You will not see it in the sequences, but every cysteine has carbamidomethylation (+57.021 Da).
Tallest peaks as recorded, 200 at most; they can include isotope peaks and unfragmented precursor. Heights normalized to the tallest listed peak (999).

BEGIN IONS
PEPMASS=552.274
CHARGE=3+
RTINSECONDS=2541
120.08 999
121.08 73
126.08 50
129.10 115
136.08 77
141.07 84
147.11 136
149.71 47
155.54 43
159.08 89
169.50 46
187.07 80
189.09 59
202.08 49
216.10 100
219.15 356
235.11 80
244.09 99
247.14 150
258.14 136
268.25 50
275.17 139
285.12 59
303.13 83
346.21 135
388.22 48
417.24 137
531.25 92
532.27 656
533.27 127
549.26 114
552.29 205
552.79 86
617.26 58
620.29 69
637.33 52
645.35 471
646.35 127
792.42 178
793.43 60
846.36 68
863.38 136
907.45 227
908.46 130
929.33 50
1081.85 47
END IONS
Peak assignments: 120.08 F immonium; 121.08 F immonium iso1; 129.10 y1-H2O; 141.07 SA-H2O internal; 147.11 y1; 159.08 SA internal; 187.07 DA internal; 202.08 NS internal; 216.10 TN internal; 219.15 a2; 244.09 QD internal; 247.14 b2; 258.14 y2-NH3; 275.17 y2; 285.12 TNS-H2O internal; 303.13 TNS internal; 346.21 y3; 417.24 y4; 531.25 b5-H2O; 532.27 y5; 533.27 y5 iso1; 549.26 b5; 620.29 b6; 645.35 y6; 646.35 y6 iso1; 792.42 y7; 793.43 y7 iso1; 846.36 b8-NH3; 863.38 b8; 907.45 y8; 908.46 y8 iso1
Assignment: VFTNSAQDFIDAAQK (99%)
Mods: none; Chemical formula: C73H111N19O25; Explained intensity: 85%; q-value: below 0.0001; Observed mass: 1653.800 Da; Residues whose order the peaks leave open: V1-F2, T3-S5

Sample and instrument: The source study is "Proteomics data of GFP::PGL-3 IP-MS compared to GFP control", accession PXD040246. Biological source: Caenorhabditis elegans. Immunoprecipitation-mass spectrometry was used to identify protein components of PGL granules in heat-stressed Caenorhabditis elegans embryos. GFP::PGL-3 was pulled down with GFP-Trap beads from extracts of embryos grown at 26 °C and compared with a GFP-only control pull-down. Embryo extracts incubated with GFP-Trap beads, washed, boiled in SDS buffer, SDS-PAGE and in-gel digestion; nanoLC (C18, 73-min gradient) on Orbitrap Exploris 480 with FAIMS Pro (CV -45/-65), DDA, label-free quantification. Conditions of this sample: material: embryos; treatment: heat stress (26 °C); extract: GFP-Trap immunoprecipitation. Peptides were generated by digestion with trypsin. The spectra come from Orbitrap Exploris 480, and fragmentation was by HCD.